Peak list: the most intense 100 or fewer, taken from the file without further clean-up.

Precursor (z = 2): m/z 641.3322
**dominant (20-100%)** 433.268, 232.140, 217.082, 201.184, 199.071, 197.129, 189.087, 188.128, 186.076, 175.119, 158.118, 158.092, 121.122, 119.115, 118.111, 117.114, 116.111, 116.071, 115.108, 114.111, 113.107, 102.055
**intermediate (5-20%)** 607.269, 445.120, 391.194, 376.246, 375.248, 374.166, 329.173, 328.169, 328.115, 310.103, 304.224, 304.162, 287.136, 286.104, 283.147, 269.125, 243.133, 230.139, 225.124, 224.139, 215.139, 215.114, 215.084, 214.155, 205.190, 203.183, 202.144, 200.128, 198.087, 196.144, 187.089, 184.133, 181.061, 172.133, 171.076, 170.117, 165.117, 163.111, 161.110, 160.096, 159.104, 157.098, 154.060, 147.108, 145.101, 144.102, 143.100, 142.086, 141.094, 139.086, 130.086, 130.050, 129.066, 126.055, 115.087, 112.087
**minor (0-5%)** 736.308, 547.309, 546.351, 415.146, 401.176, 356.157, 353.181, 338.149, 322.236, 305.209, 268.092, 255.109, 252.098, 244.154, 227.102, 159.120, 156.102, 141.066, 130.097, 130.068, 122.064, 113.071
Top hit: [iTRAQ8plex]-QIESESER
ID confidence: 99%
Mods: an iTRAQ 8-plex tag on the N-terminus
Monoisotopic mass: 1280.6515 Da
Bonds covered: 6 of 7
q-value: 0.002
Protein: Mitogen-activated protein kinase kinase kinase 7 (Map3k7, P0C8E4)
Position in protein: 64-71
Stretches of unproven order: S4-E5
Peak assignments: E immonium = 102.06, R-17 immonium = 112.09, tag reporter = 113.11, tag reporter = 114.11, tag reporter = 115.11, tag reporter = 116.11, tag reporter = 117.11, tag reporter = 118.11, tag reporter = 119.12, tag reporter = 121.12, y1-17 = 158.09, y1 = 175.12, y2-17 = 287.14, y2 = 304.16, cleaved tag = 305.21, y3-17 = 374.17, y3 = 391.19, b1 = 433.27, b2 = 546.35, y5 = 607.27, y6 = 736.31

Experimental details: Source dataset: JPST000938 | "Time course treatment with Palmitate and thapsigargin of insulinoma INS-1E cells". Sample source (organism): Rattus rattus. The sample: material: INS-1E insulinoma cells; strain: INS-1E. Proteins were cut into peptides with trypsin. Setup: LTQ Orbitrap Velos, HCD.